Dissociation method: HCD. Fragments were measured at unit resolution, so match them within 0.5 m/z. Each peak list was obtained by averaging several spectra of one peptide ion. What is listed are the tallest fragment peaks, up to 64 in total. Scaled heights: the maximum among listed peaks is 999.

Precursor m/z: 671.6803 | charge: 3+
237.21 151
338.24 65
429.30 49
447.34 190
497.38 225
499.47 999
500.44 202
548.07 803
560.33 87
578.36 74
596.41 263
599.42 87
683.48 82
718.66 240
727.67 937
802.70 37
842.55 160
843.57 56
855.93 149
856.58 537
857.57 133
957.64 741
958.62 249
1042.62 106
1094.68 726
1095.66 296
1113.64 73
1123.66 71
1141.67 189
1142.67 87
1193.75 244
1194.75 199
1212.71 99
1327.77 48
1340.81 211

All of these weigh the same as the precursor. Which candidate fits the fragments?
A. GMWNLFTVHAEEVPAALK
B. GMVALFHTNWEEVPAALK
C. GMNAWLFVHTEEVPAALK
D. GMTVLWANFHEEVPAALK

C, GMNAWLFVHTEEVPAALK.

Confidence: almost certain
What each peak is: 499.47 y5; 727.67 y13++ or y7; 548.07 y10++; 957.64 y9; 1094.68 y10; 856.58 y8; 1095.66 y10 isotope; 958.62 y9 isotope; 1193.75 y11; 718.66 y13-H2O++; 1340.81 y12; 500.44 y5 isotope; 1194.75 y11 isotope; 855.93 y15++; 857.57 y8 isotope; 560.33 b5